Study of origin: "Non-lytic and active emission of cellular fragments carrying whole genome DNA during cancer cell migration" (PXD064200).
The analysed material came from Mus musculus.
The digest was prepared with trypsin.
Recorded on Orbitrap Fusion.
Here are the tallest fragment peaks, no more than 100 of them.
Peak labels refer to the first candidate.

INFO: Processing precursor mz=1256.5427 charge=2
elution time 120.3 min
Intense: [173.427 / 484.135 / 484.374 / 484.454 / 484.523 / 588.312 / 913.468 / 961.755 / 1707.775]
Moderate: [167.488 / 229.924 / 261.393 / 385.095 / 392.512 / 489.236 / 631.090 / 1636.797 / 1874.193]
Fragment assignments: y4 (489.236), y5 +V (588.312), y8 +PLD (913.468), y14 (1707.775)
Top candidate: TNTNVNC(+58.01)PIEC(+58.01)FM(+15.99)PLDVQADR, toss-up, 60%
Measured neutral mass: 2511.071 Da